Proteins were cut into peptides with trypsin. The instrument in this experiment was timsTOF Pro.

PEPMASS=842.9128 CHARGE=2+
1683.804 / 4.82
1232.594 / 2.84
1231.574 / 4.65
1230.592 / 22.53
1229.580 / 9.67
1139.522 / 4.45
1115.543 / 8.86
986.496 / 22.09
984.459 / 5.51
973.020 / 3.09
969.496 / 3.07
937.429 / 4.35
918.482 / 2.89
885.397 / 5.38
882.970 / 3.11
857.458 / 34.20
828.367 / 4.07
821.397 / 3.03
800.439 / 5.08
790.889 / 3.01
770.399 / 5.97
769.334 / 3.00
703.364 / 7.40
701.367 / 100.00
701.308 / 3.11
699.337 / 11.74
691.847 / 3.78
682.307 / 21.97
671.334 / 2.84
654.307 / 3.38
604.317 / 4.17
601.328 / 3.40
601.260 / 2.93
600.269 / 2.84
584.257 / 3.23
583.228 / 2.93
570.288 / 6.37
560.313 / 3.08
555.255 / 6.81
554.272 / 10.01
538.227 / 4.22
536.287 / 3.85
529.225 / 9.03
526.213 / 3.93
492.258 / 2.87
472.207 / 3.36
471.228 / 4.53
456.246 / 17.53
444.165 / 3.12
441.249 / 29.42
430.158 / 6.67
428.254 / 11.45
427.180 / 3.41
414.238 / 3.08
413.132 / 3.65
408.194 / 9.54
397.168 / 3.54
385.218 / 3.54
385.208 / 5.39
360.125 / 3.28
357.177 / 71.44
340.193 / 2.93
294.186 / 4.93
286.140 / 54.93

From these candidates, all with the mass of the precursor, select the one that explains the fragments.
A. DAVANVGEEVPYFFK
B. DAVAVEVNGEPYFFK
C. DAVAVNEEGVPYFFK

Option C, DAVAVNEEGVPYFFK. Tally of matched b and y ions: 12 for A, 9 for B and 17 for C.

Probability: 99%
Fragment annotation:
ion	m/z
y2	294.186
y3	441.249
y4	604.317
y5	701.367
y6	800.439
y7	857.458
y8	986.496
y9	1115.543
y10	1229.580
b3	286.140
b4	357.177
b5	456.246
b6	570.288
b7	699.337
b8	828.367
b9	885.397
b10	984.459
y12-NH3 2+	691.847
b7-NH3	682.307
a5	428.254
a7	671.334
internal PYF	408.194
internal NEEG	430.158
internal VNEE	472.207